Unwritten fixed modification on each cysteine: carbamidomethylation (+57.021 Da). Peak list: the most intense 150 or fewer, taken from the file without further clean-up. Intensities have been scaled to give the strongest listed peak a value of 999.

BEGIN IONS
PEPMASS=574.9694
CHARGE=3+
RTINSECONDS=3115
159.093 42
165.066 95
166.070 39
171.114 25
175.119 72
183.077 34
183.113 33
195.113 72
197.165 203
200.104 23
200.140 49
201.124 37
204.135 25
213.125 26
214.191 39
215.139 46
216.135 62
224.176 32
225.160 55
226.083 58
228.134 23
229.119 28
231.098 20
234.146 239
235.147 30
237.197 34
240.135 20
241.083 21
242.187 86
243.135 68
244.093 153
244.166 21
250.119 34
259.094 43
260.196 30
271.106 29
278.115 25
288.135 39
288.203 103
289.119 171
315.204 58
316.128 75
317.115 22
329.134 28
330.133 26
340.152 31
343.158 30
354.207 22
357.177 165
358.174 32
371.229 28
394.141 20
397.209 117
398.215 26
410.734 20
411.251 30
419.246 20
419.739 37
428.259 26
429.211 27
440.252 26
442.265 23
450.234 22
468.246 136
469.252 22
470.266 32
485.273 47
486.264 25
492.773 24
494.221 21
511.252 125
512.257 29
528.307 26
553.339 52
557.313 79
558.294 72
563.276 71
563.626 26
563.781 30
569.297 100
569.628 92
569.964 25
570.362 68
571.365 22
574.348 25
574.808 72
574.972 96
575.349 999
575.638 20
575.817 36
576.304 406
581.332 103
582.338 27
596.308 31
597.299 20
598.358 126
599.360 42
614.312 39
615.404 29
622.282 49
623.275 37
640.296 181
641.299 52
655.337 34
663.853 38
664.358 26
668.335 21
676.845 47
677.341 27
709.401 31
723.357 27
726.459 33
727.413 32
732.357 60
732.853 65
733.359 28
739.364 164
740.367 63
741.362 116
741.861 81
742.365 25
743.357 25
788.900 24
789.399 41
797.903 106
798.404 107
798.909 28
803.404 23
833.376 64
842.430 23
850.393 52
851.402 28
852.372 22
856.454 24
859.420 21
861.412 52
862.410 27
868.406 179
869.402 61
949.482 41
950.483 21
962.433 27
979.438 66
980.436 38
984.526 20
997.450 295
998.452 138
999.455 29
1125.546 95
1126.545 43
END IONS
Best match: KIENLKEEVENYSK (confidence 99%)
Monoisotopic mass: 1721.8836 Da
Precursor error: +1.6 ppm
Intensity explained: 56%
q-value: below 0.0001
From protein: Serine hydroxymethyltransferase (692975, Q2F5L3)
Organism: Bombyx mori
Order taken from the database: none
Assignments: 234.146 [y2], 397.209 [y3], 511.252 [y4], 640.296 [y5], 739.364 [y6], 868.406 [y7], 997.450 [y8], 1125.546 [y9], 563.276 [y9^2], 676.845 [y11^2], 741.362 [y12^2], 797.903 [y13^2], 242.187 [b2], 371.229 [b3], 485.273 [b4], 598.358 [b5], 726.459 [b6], 492.773 [b8^2], 663.853 [b11^2], 788.900 [b13^2], 216.135 [y2-18], 494.221 [y4-17], 622.282 [y5-18], 623.275 [y5-17], 850.393 [y7-18], 979.438 [y8-18], 732.357 [y12-18^2], 732.853 [y12-17^2], 224.176 [b2-18], 225.160 [b2-17], 354.207 [b3-17], 468.246 [b4-17], 581.332 [b5-17], 419.246 [b7-18^2], 419.739 [b7-17^2], 655.337 [b11-17^2], 214.191 [a2], 570.362 [a5], 569.297 [precursor-17^3], 574.972 [precursor^3], 200.140 [internal NL-28], 201.124 [internal EV-28], 215.139 [internal IE-28], 226.083 [internal EN-18], 228.134 [internal NL], 229.119 [internal EV], 231.098 [internal EE-28], 241.083 [internal EE-18], 243.135 [internal IE], 244.093 [internal EN], 250.119 [internal NY-28], 259.094 [internal EE], 278.115 [internal NY], 357.177 [internal IEN], 235.147 [y2 M+1], 398.215 [y3 M+1], 469.252 [b4-17 M+1], 512.257 [y4 M+1], 563.781 [y9^2 M+1], 569.628 [precursor-17^3 M+1], 569.964 [precursor-17^3 M+2], 571.365 [a5 M+1], 582.338 [b5-17 M+1], 599.360 [b5 M+1], 641.299 [y5 M+1], 664.358 [b11^2 M+1], 677.341 [y11^2 M+1], 733.359 [y12-17^2 M+1], 740.367 [y6 M+1], 741.861 [y12^2 M+1], 742.365 [y12^2 M+2], 789.399 [b13^2 M+1], 798.404 [y13^2 M+1], 798.909 [y13^2 M+2], 851.402 [y7-18 M+1], 869.402 [y7 M+1], 980.436 [y8-18 M+1], 998.452 [y8 M+1], 999.455 [y8 M+2], 1126.545 [y9 M+1]

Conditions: The biological material was derived from Bombyx mori. Cryo-milled whole animals lysed in LDS/DTT, short NuPAGE gel run, in-gel trypsin digestion, C18 StageTips; 50 cm C18 nanoLC, Orbitrap Exploris 480, positive mode, top-20 DDA; MaxQuant LFQ. Recorded for this sample: material: whole animal; time: pupa, day 3 post-pupation; stage: pupa. The proteins had been digested by trypsin. Mass spectrometer Orbitrap Exploris 480, fragmentation HCD.